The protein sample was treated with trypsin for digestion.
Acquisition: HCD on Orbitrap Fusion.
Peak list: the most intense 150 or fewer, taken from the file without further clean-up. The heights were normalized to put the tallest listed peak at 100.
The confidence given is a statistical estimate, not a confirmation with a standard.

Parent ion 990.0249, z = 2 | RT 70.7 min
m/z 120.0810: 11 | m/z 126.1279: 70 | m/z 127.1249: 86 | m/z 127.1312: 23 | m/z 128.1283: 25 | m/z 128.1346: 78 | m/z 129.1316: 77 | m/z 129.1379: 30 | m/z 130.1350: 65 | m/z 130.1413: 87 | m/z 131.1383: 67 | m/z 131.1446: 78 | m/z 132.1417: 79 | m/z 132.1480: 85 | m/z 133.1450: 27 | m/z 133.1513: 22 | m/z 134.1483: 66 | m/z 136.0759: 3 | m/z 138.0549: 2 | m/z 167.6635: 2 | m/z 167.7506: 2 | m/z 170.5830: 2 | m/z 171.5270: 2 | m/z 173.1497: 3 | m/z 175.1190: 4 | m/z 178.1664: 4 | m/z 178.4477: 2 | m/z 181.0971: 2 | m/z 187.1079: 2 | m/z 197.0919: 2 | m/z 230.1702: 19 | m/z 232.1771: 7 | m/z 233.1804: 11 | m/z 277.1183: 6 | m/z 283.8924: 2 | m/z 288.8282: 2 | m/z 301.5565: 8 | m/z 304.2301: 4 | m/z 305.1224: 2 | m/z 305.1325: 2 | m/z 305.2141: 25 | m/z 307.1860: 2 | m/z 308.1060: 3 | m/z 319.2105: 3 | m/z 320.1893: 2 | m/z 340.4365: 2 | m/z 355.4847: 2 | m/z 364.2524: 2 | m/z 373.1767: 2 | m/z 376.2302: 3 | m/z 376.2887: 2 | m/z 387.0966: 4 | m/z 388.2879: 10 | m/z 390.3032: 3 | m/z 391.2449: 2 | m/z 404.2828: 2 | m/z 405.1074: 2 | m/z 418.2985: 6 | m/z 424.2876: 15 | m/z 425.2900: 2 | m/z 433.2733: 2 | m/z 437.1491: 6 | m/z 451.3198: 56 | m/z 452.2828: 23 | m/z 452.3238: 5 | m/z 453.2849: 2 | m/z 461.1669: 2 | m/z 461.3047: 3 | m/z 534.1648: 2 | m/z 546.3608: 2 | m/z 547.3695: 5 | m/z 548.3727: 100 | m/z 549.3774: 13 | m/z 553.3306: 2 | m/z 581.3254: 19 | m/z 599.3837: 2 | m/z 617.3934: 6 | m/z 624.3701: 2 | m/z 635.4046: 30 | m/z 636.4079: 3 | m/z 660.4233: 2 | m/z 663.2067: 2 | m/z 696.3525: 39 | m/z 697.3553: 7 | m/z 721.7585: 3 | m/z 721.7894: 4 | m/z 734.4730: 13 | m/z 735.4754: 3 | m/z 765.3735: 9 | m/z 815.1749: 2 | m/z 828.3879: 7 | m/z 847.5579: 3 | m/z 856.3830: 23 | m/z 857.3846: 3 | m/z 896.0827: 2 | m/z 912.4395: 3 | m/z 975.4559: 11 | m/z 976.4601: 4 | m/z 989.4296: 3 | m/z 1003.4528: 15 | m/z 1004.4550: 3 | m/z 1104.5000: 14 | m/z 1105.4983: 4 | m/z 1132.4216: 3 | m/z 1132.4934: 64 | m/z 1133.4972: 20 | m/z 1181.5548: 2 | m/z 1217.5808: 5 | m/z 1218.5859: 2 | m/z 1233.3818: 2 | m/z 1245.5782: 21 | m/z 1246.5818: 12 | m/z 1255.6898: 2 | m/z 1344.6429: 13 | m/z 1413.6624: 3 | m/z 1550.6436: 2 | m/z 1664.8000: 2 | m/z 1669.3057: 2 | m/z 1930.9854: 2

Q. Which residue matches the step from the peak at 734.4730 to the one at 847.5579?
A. A residue mass of 113.0841, that of leucine or isoleucine (L/I), matches the observed gap of 113.0849.

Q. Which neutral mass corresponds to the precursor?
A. (m/z − 1.00728) × 2 = 1978.035 Da.

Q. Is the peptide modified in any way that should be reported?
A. Yes. To report: a TMTpro tag on the N-terminus, carbamidomethylation on C4 and a TMTpro tag on K11.

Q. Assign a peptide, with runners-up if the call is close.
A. [TMTpro]-FEDC[Carbamidomethyl]FEIVSPK[TMTpro]
ID confidence: 99%
Runners-up: none

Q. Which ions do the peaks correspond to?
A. y1 = 451.32 | y2 = 548.37 | y3 = 635.40 | y4 = 734.47 | y5 = 847.56 | b1 = 452.28 | b2 = 581.33 | b3 = 696.35 | b4 = 856.38 | b5 = 1003.45 | b6 = 1132.49 | b7 = 1245.58 | b8 = 1344.64 | y3-H2O = 617.39 | b9-H2O = 1413.66 | a2 = 553.33 | a4 = 828.39 | a5 = 975.46 | a6 = 1104.50 | a7 = 1217.58 | int(VS) = 187.11 | int(FE) = 277.12 | int(C[Carbamidomethyl]F) = 308.11 | int(EDC[Carbamidomethyl]-H2O) = 387.10 | int(EDC[Carbamidomethyl]) = 405.11 | int(C[Carbamidomethyl]FE) = 437.15 | imm F = 120.08 | cleaved tag = 305.21 | tag reporter = 126.13 | tag reporter = 127.12 | tag reporter = 127.13 | tag reporter = 128.13 | tag reporter = 128.13 | tag reporter = 129.13 | tag reporter = 129.14 | tag reporter = 130.14 | tag reporter = 130.14 | tag reporter = 131.14 | tag reporter = 131.14 | tag reporter = 132.14 | tag reporter = 132.15 | tag reporter = 133.15 | tag reporter = 133.15 | tag reporter = 134.15 | y1 isotope = 452.32 | b1 isotope = 453.28 | y2 isotope = 549.38 | y3 isotope = 636.41 | b3 isotope = 697.36 | y4 isotope = 735.48 | b4 isotope = 857.38 | a5 isotope = 976.46 | b5 isotope = 1004.46 | a6 isotope = 1105.50 | b6 isotope = 1133.50 | a7 isotope = 1218.59 | b7 isotope = 1246.58

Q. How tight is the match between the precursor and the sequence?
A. Calc. m/z 990.0256, error -0.7 ppm.